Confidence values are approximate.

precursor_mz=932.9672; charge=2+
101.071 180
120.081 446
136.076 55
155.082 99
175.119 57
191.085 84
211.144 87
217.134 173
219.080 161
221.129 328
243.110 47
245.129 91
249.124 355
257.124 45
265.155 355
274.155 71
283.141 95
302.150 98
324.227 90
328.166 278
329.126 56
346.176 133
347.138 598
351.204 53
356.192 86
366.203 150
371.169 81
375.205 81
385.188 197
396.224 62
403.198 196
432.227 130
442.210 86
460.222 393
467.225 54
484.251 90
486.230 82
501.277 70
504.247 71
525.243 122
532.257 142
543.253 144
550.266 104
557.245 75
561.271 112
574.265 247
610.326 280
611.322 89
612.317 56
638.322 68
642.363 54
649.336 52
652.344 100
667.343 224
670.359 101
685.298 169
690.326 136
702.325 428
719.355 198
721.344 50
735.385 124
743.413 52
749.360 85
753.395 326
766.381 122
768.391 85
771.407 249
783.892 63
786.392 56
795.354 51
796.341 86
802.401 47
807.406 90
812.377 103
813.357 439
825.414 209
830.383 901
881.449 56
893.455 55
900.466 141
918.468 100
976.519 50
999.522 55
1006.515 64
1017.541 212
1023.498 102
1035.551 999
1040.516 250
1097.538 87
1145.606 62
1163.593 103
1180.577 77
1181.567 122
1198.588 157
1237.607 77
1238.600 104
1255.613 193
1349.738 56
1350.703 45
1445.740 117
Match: M[+15.9949]AQLNQQPLGTGPFTFV, secure
PTMs: oxidation on M1; Elemental formula: C84H129N21O25S; Error: +0.5 ppm; Neutral mass: 1863.920 Da; Residues the ladder does not order: M1-A2, P8-L9, P13-F14, F16-V17
What each peak is: imm(Q) at 101.071 | imm(F) at 120.081 | b2-64 at 155.082 | a2 at 191.085 | internal-PL at 211.144 | internal-PF-28 at 217.134 | b2 at 219.080 | internal-FT-28 at 221.129 | internal-NQ at 243.110 | internal-PF at 245.129 | internal-FT at 249.124 | internal-QQ at 257.124 | y2 at 265.155 | b3-64 at 283.141 | internal-GPF at 302.150 | internal-PFT-18 at 328.166 | b3-18 at 329.126 | internal-PFT at 346.176 | b3 at 347.138 | internal-QLN at 356.192 | y3 at 366.203 | internal-NQQ at 371.169 | b4-64 at 396.224 | internal-TGPF at 403.198 | a4 at 432.227 | b4-18 at 442.210 | b4 at 460.222 | internal-QLNQ at 484.251 | b5-17 at 557.245 | b5 at 574.265 | y5 at 610.326 | b6-64 at 638.322 | y6-18 at 649.336 | y6 at 667.343 | b6-17 at 685.298 | b6 at 702.325 | b7-64 at 766.381 | y7 at 768.391 | y8-18 at 807.406 | b7-18 at 812.377 | b7-17 at 813.357 | y8 at 825.414 | b7 at 830.383 | b9-64 at 976.519 | y10-18 at 1017.541 | b9-17 at 1023.498 | y10 at 1035.551 | b9 at 1040.516 | b10 at 1097.538 | y11-18 at 1145.606 | b11-18 at 1180.577 | b11-17 at 1181.567 | b11 at 1198.588 | b12-18 at 1237.607 | b12-17 at 1238.600 | b12 at 1255.613

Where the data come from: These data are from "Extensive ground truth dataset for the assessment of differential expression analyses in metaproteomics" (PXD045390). The enzyme used for digestion was trypsin. Mass spectrometer: Orbitrap Exploris 480. Fragmentation method: HCD.